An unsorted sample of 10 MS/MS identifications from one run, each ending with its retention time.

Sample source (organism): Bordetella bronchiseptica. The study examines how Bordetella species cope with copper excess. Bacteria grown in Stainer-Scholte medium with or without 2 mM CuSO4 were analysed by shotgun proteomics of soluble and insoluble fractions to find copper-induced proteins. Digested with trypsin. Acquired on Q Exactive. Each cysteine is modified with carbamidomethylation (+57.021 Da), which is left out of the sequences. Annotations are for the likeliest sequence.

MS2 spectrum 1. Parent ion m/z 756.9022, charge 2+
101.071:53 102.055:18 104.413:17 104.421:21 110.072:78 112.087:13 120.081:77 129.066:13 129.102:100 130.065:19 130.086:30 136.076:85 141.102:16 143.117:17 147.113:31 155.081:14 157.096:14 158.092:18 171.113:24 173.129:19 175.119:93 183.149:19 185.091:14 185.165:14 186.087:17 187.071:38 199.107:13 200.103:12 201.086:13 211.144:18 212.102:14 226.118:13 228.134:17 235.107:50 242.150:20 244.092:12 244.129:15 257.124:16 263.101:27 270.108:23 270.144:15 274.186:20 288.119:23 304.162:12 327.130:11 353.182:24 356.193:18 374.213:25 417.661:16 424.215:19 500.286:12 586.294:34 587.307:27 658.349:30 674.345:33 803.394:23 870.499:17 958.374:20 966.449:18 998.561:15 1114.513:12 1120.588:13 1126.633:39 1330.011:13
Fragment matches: 175.12 (y1), 274.19 (y2), 500.29 (y4), 587.31 (y5), 658.35 (y6), 870.50 (y8), 998.56 (y9), 1126.63 (y11), 187.07 (b2), 288.12 (b3), 158.09 (y1-NH3), 270.11 (b3-H2O), 228.13 (VGA internal), 257.12 (GAQ internal), 356.19 (VGAQ internal), 101.07 (Imm-Q), 102.06 (Imm-E), 112.09 (Imm-R-NH3)
Putative peptide: GETVGAQLVASPQ(deam)VR (98%)
Retention time: 129.7 min

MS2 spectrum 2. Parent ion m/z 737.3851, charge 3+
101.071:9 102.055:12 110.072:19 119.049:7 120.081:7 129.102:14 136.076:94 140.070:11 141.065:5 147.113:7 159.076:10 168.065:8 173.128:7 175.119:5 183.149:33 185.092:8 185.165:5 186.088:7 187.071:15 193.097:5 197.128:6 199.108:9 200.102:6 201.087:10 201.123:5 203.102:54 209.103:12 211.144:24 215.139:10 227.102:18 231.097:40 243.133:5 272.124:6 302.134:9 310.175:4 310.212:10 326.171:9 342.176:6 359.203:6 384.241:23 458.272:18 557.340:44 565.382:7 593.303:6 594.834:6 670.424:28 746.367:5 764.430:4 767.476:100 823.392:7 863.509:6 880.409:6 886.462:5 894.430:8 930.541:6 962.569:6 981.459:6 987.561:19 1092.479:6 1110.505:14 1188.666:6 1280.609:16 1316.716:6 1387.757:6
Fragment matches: 203.10 (y2), 359.20 (y3), 458.27 (y4), 557.34 (y5), 670.42 (y6), 767.48 (y7), 384.24 (y7++), 930.54 (y8), 987.56 (y9), 1316.72 (y12), 1387.76 (y13), 231.10 (b2), 302.13 (b3), 823.39 (b8), 894.43 (b9), 981.46 (b10), 1110.51 (b11), 1280.61 (b13), 185.09 (y2-H2O), 342.18 (y3-NH3), 141.07 (AS-H2O internal), 159.08 (AS internal), 183.15 (PL-CO internal), 201.09 (EA internal), 209.10 (AH internal), 211.14 (PL internal), 215.14 (EI-CO internal), 243.13 (EI internal), 272.12 (AEA internal), 310.21 (PLV internal), 565.38 (PLVVR internal), 102.06 (Imm-E), 110.07 (Imm-H), 136.08 (Imm-Y)
Putative peptide: TEAEALAHASEIGYPLVVRPS (99%)
Retention time: 185.3 min

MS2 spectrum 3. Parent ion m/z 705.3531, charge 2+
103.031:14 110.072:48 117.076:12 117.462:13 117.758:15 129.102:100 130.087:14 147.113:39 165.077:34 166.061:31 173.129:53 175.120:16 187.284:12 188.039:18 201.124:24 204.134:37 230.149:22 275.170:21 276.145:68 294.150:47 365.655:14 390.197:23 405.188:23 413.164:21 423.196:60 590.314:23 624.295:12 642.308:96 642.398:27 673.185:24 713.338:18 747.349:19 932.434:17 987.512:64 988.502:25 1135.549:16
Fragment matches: 147.11 (y1), 204.13 (y2), 275.17 (y3), 390.20 (y4), 590.31 (y6), 987.51 (y10), 166.06 (b1), 423.20 (b3), 1135.55 (b10), 129.10 (y1-H2O), 130.09 (y1-NH3), 276.15 (b2-H2O), 405.19 (b3-H2O), 173.13 (SL-CO internal), 201.12 (SL internal), 110.07 (Imm-H)
Putative peptide: (fo)-HKEPNSVSLDAGK (90%)
Retention time: 50.7 min

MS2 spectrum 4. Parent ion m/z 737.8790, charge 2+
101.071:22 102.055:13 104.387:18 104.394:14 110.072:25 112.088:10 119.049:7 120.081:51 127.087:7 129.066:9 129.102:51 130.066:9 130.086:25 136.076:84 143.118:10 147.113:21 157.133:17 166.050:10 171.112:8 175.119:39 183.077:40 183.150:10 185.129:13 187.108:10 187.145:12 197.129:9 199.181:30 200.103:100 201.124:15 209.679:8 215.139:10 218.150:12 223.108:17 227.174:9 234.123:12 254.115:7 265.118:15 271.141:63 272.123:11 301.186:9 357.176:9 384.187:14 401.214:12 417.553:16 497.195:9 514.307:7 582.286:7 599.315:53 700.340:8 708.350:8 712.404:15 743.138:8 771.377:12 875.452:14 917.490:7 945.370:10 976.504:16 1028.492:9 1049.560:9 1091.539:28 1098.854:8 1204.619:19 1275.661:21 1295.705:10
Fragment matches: 175.12 (y1), 401.21 (y3), 599.32 (y5), 712.40 (y6), 976.50 (y8), 1091.54 (y9), 1204.62 (y10), 1275.66 (y11), 200.10 (b2), 271.14 (b3), 384.19 (y3-NH3), 183.08 (b2-NH3), 254.12 (b3-NH3), 582.29 (b6-H2O), 157.13 (AL-CO internal), 185.13 (AL internal), 265.12 (TY internal), 101.07 (Imm-Q), 102.06 (Imm-E), 112.09 (Imm-R-NH3), 136.08 (Imm-Y)
Putative peptide: AQALDTYIPTPER (99%)
Retention time: 148.4 min

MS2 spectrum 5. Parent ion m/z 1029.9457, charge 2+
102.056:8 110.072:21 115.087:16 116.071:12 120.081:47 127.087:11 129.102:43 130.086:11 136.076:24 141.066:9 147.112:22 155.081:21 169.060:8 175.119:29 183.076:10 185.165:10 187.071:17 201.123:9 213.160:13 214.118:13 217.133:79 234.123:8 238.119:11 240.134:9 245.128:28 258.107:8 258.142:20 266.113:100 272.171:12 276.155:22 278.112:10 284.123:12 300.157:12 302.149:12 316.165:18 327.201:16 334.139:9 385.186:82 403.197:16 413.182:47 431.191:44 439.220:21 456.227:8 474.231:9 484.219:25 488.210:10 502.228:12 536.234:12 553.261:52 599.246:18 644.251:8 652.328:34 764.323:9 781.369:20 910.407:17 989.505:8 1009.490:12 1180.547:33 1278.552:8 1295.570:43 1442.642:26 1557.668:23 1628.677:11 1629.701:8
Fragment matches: 147.11 (y1), 276.16 (y2), 439.22 (y3), 553.26 (y4), 652.33 (y5), 781.37 (y6), 910.41 (y7), 1009.49 (y8), 1180.55 (y10), 1295.57 (y11), 1442.64 (y12), 1557.67 (y13), 187.07 (b2), 284.12 (b3), 431.19 (b4), 502.23 (b5), 764.32 (b7), 129.10 (y1-H2O), 130.09 (y1-NH3), 258.14 (y2-H2O), 536.23 (y4-NH3), 169.06 (b2-H2O), 266.11 (b3-H2O), 413.18 (b4-H2O), 484.22 (b5-H2O), 599.25 (b6-H2O), 102.06 (a1), 403.20 (a4), 474.23 (a5), 127.09 (GP-CO internal), 155.08 (GP internal), 214.12 (NV internal), 217.13 (PF-CO internal), 245.13 (PF internal), 278.11 (NY internal), 302.15 (GPF internal), 316.17 (PFA internal), 334.14 (FAD internal), 120.08 (Imm-F), 136.08 (Imm-Y)
Putative peptide: EGPFADFN(deam)GNVEEVNYEK (98%)
Retention time: 184.6 min

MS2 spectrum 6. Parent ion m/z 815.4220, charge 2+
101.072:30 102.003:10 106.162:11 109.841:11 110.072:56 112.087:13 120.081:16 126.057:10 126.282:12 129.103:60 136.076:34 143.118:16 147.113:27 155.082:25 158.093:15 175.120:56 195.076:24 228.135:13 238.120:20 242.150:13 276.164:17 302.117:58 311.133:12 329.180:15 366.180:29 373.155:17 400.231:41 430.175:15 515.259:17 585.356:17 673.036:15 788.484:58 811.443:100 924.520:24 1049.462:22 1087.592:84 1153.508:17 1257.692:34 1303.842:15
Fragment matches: 175.12 (y1), 400.23 (y3), 585.36 (y5), 811.44 (y7), 924.52 (y8), 1087.59 (y9), 1257.69 (y11), 155.08 (b2), 302.12 (b3), 373.16 (b4), 430.18 (b5), 158.09 (y1-NH3), 238.12 (b3-CH4SO), 366.18 (b5-CH4SO), 242.15 (AGI internal), 101.07 (Imm-Q), 112.09 (Imm-R-NH3), 136.08 (Imm-Y)
Putative peptide: PGM(ox)AGIYLPEGKPQR (99%)
Retention time: 95.7 min

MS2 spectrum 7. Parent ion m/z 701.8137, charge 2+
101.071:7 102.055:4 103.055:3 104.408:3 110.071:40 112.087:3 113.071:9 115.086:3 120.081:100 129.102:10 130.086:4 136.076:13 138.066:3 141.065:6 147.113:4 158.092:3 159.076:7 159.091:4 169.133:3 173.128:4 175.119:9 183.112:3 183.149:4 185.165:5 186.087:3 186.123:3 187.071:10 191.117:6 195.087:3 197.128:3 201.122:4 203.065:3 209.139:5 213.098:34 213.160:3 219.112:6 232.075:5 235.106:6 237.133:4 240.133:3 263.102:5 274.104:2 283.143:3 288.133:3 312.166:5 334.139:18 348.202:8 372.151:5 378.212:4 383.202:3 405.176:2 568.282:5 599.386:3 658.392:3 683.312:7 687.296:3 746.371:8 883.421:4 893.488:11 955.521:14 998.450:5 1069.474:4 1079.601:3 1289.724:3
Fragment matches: 213.10 (y2), 312.17 (y3), 383.20 (y4), 568.28 (y6), 683.31 (y7), 883.42 (y9), 998.45 (y10), 1069.47 (y11), 187.07 (b2), 334.14 (b3), 405.18 (b4), 195.09 (y2-H2O), 159.08 (a2), 158.09 (AN-CO internal), 173.13 (SI-CO internal), 183.11 (SI-H2O internal), 186.09 (AN internal), 191.12 (FA-CO internal), 201.12 (SI internal), 203.07 (DS internal), 209.14 (VH-CO internal), 219.11 (FA internal), 235.11 (DF-CO internal), 237.13 (VH internal), 263.10 (DF internal), 274.10 (ADS internal), 372.15 (DANA internal), 110.07 (Imm-H), 120.08 (Imm-F)
Putative peptide: ADFADSIDANAVHG (99%)
Retention time: 137.8 min

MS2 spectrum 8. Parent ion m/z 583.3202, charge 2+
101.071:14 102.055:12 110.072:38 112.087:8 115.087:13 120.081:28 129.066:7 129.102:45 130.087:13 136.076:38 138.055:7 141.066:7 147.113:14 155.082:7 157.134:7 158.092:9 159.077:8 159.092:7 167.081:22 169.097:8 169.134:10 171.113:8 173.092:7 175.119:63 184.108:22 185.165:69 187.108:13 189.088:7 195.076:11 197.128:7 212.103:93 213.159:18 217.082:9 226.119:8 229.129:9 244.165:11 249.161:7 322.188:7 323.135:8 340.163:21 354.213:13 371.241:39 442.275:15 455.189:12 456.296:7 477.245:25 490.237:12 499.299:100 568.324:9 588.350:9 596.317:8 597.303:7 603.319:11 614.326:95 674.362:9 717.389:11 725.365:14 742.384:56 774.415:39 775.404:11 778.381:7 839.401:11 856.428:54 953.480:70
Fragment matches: 175.12 (y1), 371.24 (y3), 442.28 (y4), 499.30 (y5), 614.33 (y6), 742.38 (y7), 856.43 (y8), 953.48 (y9), 477.25 (y9++), 213.16 (b2), 158.09 (y1-NH3), 354.21 (y3-NH3), 597.30 (y6-NH3), 725.37 (y7-NH3), 839.40 (y8-NH3), 778.38 (b8-NH3), 185.17 (a2), 129.07 (GA internal), 169.10 (AP internal), 169.13 (PV-CO internal), 184.11 (PN-CO internal), 197.13 (PV internal), 212.10 (PN internal), 226.12 (GAP internal), 340.16 (PNQ internal), 455.19 (PNQN(deam) internal), 101.07 (Imm-Q), 112.09 (Imm-R-NH3)
Putative peptide: VLPNQN(deam)GAPVR (99%)
Retention time: 74.5 min

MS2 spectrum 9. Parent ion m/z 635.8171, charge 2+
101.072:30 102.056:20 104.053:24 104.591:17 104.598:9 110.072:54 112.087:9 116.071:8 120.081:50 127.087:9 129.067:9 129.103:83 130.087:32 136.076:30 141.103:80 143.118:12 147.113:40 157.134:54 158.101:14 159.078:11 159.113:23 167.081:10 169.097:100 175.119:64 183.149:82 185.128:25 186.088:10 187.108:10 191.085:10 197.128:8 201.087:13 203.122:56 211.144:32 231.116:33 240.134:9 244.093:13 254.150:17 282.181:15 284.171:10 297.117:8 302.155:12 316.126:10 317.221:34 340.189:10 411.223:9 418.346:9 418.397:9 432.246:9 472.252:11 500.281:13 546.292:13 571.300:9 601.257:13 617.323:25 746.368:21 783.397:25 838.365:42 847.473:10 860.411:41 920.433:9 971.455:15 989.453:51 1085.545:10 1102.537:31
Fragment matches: 147.11 (y1), 317.22 (y3), 432.25 (y4), 546.29 (y5), 617.32 (y6), 746.37 (y7), 860.41 (y8), 989.45 (y9), 1102.54 (y10), 169.10 (b2), 282.18 (b3), 411.22 (b4), 129.10 (y1-H2O), 130.09 (y1-NH3), 141.10 (a2), 340.19 (PIE internal), 102.06 (Imm-E)
Putative peptide: APIENEANN(deam)GLK (98%)
Retention time: 69.5 min

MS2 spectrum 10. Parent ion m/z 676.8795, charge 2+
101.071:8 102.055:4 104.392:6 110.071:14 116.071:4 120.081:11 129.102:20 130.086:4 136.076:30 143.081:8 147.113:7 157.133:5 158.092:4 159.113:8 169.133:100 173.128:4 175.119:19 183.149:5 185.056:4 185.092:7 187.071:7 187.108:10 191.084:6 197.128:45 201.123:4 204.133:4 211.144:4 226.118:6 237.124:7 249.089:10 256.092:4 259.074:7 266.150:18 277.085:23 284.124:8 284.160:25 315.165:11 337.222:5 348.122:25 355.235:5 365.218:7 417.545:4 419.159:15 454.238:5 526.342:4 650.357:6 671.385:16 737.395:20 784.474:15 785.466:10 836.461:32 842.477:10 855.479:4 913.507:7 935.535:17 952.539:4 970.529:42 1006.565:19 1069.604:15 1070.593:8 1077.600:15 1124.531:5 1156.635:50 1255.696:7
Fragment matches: 315.17 (y3), 671.39 (y6), 784.47 (y7), 913.51 (y8), 970.53 (y9), 1069.60 (y10), 1156.64 (y11), 1255.70 (y12), 197.13 (b2), 284.16 (b3), 454.24 (y4-NH3), 266.15 (b3-H2O), 365.22 (b4-H2O), 169.13 (a2), 159.11 (VS-CO internal), 173.13 (IS-CO internal), 187.07 (GE internal), 187.11 (VS internal), 201.12 (IS internal), 226.12 (PQ internal), 101.07 (Imm-Q), 102.06 (Imm-E)
Putative peptide: PVSVGEISIRPQA (99%)
Retention time: 143.0 min